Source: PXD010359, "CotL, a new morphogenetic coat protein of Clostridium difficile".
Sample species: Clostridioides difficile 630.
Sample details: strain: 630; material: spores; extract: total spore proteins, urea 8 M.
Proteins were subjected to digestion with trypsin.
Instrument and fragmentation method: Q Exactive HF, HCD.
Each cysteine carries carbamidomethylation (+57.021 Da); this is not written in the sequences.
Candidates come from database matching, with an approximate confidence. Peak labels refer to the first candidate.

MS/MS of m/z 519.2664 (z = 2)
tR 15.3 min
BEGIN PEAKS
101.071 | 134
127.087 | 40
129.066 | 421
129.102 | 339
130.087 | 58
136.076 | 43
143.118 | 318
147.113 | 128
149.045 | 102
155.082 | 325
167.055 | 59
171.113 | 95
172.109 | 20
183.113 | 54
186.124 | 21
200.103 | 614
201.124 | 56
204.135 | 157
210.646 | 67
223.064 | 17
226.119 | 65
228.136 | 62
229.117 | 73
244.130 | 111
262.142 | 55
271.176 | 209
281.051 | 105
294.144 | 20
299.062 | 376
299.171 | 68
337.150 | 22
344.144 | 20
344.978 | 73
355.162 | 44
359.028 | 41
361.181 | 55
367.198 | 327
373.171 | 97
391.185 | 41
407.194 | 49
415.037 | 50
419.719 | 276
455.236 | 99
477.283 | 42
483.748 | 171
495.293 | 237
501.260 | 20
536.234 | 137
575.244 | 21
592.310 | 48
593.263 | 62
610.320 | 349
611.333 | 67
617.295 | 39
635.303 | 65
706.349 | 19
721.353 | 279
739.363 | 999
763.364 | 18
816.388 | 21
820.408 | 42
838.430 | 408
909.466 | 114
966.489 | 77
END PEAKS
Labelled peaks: 147.11 (y1+ +K) | 204.14 (y2+ +G) | 367.20 (y3+ +Y) | 495.29 (y4+ +K) | 610.32 (y5+ +D) | 739.36 (y6+ +E) | 838.43 (y7+ +V) | 419.72 (y7++) | 909.47 (y8+ +A) | 455.24 (y8++) | 966.49 (y9+ +G) | 483.75 (y9++) | 129.07 (b2+ +AG) | 200.10 (b3+ +A) | 299.17 (b4+ +V) | 129.10 (y1-H2O+) | 130.09 (y1-NH3+) | 186.12 (y2-H2O+) | 477.28 (y4-H2O+) | 592.31 (y5-H2O+) | 721.35 (y6-H2O+) | 361.18 (y6-H2O++) | 816.39 (b8-H2O+) | 101.07 (a2+) | 172.11 (a3+) | 271.18 (a4+) | 143.12 (internal AV-CO) | 171.11 (internal AV) | 201.12 (internal VE-CO) | 228.14 (internal GAV) | 229.12 (internal VE) | 244.13 (internal DK) | 344.14 (internal VED) | 355.16 (internal EDK-H2O) | 373.17 (internal EDK) | 407.19 (internal DKY) | 536.23 (internal EDKY) | 136.08 (Imm-Y)
Proposed sequence: AGAVEDKYGK - 0.99
Mods: none
Theoretical neutral mass: 1036.5189 Da
Error: -0.7 ppm
Intensity explained: 78%
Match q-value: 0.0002
Protein: Precursor of the S-layer proteins (slpA, Q183M8)
Taxon: Clostridioides difficile
Measured neutral mass: 1036.518 Da
Order not fixed by the main ion series: none